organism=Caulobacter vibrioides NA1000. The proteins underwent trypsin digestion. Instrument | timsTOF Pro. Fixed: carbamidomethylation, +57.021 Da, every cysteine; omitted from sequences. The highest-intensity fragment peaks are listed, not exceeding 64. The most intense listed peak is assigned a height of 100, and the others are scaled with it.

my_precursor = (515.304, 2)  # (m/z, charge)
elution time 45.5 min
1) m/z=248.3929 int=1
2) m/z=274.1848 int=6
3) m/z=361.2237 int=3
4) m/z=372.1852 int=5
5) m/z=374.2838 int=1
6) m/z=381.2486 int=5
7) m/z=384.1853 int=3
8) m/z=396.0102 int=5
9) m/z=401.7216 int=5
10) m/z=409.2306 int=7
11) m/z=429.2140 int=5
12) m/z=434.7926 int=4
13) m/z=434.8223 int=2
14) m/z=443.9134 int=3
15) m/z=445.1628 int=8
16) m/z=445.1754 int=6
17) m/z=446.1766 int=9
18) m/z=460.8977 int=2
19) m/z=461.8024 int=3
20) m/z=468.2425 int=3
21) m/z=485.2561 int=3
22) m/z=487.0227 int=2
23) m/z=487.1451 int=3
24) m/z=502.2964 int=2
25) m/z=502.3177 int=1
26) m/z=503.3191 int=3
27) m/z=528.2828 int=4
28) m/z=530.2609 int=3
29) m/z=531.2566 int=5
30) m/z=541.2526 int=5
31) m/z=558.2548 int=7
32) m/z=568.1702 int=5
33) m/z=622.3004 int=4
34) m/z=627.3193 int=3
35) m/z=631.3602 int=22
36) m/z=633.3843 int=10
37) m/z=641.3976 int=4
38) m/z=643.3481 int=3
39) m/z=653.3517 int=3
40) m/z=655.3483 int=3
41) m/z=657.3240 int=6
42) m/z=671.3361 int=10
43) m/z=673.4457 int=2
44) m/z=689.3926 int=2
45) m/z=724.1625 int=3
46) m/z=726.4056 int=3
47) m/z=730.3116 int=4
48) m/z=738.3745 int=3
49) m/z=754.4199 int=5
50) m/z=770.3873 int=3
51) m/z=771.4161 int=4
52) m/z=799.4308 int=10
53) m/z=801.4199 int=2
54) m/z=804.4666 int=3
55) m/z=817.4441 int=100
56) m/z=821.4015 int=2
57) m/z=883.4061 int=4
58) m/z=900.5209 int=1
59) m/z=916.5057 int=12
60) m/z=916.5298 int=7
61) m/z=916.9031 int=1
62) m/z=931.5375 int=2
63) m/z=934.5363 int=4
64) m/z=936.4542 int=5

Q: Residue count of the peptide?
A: 8 residues in total.

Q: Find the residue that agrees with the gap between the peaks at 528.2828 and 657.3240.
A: They sit 129.0412 apart, and that matches glutamate (E) (residue mass 129.0426).

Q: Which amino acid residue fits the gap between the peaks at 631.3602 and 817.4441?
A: Spacing 186.0839 -> tryptophan (W), residue mass 186.0793.

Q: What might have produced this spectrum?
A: IVWEEILK (0.99)

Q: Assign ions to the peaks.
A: y6++ = 409.2306; internal EEIL = 485.2561; y4 = 502.3177; b4 = 528.2828; internal WEEI = 558.2548; y5 = 631.3602; b5 = 657.3240; y6-H2O = 799.4308; y6 = 817.4441; y7 = 916.5057

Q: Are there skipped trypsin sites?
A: No.

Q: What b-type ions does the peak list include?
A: b4 and b5.

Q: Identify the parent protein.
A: Cytochrome p450 (CCNA_00061, A0A0H3C2M5), residues 382 to 389.

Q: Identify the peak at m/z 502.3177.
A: The peak at m/z 502.3177 comes from y4, that is, the last 4 residues (EILK), charge 1+.